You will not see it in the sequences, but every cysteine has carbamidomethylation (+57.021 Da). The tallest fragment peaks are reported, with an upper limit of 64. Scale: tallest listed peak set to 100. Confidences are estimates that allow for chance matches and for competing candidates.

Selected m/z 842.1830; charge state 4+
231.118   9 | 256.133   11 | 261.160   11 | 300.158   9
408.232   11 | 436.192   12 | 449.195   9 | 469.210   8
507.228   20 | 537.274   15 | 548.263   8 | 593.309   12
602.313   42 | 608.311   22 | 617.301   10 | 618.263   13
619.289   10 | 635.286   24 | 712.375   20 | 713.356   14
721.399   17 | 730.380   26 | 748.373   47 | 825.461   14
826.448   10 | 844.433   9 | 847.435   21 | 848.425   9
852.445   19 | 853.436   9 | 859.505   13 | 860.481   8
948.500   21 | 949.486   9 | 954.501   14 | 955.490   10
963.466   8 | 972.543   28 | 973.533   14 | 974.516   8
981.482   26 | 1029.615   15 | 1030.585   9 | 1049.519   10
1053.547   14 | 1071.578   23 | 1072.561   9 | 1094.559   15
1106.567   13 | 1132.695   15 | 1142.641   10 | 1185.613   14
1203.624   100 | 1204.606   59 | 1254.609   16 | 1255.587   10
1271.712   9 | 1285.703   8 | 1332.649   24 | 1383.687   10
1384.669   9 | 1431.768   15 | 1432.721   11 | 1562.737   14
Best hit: TATAASNLIEVFVDGQSVMVEPGTTVLQACEK - 0.90
Error: +14.8 ppm
Share of listed intensity explained: 54%
Backbone bonds with an ion: 15 of 31
From protein: NADH-ubiquinone oxidoreductase 75 kDa subunit, mitochondrial (NDUFS1, P28331)
Position in protein: 24-55
Taxon: Homo sapiens
Observed mass: 3364.703 Da
Stretches of unproven order: T1-N7, I9-V11, F12-D14, G15-V18, M19-V20, C30-K32
Peak identities: 231.12 [internal VM]; 256.13 [b3-18]; 436.19 [y3]; 507.23 [y4]; 593.31 [y11-18^2]; 602.31 [y11^2]; 617.30 [b7]; 618.26 [y5-17]; 635.29 [y5]; 712.38 [b8-18]; 713.36 [b8-17]; 730.38 [b8]; 748.37 [y6]; 825.46 [b9-18]; 826.45 [b9-17]; 847.44 [y7]; 948.50 [y8]; 954.50 [b10-18]; 955.49 [b10-17]; 1049.52 [y9]; 1053.55 [b11-18]; 1071.58 [b11]; 1106.57 [y10]; 1185.61 [y11-18]; 1203.62 [y11]; 1332.65 [y12]; 1432.72 [b14]; 1562.74 [y14]

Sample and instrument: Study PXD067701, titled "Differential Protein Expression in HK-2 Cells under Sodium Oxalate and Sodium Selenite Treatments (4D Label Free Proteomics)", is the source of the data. Sample origin: Homo sapiens. Experimental condition: strain: HK-2; material: cells. Proteolytic enzyme: trypsin. MS/MS on Q Exactive, fragmentation by HCD.